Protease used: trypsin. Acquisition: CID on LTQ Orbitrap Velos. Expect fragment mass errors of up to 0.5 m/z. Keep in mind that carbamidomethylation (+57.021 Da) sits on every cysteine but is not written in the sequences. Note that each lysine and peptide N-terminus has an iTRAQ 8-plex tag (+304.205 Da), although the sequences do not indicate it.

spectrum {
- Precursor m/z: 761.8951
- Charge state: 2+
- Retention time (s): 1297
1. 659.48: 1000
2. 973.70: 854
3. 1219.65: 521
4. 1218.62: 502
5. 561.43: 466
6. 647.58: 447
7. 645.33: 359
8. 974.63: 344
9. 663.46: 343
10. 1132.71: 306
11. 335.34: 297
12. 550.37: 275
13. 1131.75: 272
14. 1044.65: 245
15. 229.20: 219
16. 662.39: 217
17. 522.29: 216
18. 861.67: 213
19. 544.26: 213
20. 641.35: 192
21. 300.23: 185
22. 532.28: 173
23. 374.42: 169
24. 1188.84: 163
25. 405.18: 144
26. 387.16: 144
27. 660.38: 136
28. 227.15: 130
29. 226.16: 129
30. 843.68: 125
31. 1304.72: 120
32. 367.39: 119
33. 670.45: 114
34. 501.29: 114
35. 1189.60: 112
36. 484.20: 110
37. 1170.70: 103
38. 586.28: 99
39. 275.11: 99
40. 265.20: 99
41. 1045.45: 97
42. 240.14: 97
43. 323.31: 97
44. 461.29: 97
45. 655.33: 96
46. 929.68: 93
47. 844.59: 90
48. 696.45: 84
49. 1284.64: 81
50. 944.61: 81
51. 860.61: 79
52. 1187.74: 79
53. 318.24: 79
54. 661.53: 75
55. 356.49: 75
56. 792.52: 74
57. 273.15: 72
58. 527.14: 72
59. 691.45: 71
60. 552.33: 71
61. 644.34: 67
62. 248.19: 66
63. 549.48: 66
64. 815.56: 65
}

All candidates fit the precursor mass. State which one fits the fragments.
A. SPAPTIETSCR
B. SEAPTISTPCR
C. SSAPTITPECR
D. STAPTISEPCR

C
Series b and y, matched ions: 3 for A, 5 for B, 11 for C and 5 for D.

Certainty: 99%
Peak assignments:
335.34 → y2
561.43 → y4
662.39 → y5
973.70 → y8
1044.65 → y9
1131.75 → y10
550.37 → b3
647.58 → b4
861.67 → b6
1188.84 → b9
318.24 → y2-NH3
644.34 → y5-H2O
843.68 → b6-H2O
944.61 → b7-H2O
974.63 → y8 isotope